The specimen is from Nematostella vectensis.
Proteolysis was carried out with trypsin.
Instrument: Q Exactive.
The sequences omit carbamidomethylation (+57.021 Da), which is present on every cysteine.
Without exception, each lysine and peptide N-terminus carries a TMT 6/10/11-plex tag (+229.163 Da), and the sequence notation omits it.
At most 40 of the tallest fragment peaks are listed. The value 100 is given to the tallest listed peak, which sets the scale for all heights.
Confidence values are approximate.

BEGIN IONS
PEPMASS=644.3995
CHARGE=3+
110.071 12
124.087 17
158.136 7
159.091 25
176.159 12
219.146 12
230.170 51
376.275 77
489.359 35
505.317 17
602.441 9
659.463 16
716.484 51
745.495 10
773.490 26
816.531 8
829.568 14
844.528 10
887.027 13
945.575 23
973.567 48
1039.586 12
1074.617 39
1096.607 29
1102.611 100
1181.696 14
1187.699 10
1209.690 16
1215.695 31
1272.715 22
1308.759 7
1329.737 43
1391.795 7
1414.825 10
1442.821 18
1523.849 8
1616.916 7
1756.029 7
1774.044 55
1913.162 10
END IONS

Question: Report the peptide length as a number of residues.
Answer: Residues: 12.

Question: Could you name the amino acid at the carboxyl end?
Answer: K, that is, lysine.

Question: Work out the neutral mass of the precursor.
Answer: The expression (m/z − 1.00728) × 3 evaluates to 1930.177 Da.

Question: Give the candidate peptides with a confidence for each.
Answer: KGEAEELGGLIK (confident, 99%)

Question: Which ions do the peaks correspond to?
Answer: 230.17 (whole tag); 376.28 (y1+); 489.36 (y2+); 602.44 (y3+); 659.46 (y4+); 716.48 (y5+); 745.50 (a3+); 773.49 (b3+); 816.53 (a4+); 829.57 (y6+); 844.53 (b4+); 945.58 (a5+); 973.57 (b5+); 1074.62 (a6+); 1102.61 (b6+); 1187.70 (a7+); 1215.70 (b7+); 1272.72 (b8+); 1329.74 (b9+); 1414.83 (a10+); 1442.82 (b10+)

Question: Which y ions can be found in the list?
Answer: y1, y2, y3, y4, y5 and y6.

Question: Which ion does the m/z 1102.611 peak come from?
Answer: That peak, m/z 1102.611, is b6+: the first 6 residues (KGEAEE), charge 1+.